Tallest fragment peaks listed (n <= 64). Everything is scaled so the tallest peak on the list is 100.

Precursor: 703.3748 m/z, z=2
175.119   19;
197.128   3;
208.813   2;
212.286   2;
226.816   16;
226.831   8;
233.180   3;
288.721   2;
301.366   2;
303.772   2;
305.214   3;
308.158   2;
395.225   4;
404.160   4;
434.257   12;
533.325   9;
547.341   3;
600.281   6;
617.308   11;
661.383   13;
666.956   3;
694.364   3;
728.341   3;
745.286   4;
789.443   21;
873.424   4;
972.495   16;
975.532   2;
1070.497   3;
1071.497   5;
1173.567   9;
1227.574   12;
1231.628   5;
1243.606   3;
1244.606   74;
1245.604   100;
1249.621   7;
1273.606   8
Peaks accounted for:
ion	m/z
y(1)	175.119
y(5)	617.308
y(7)	873.424
y(8)	972.495
b(1)	434.257
b(2)	533.325
b(3)	661.383
b(4)	789.443
b(8)	1231.628
y(3)-NH3	404.160
y(5)-NH3	600.281
y(6)-NH3	728.341
precursor-H2O²⁺	694.364
whole tag	305.214
Peptide: (tmtpro)-Q(deam)VQQPVMDR, probability 0.99
Chemical formula: C53[13C]7H101N15[15N]2O19S; Calculated mass: 1404.7356 Da; Precursor mass error: -0.4 ppm; Matched intensity: 31%; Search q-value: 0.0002; Order not shown by the fragments: P5-D8

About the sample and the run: Protease used: trypsin. Recorded on Orbitrap Fusion Lumos.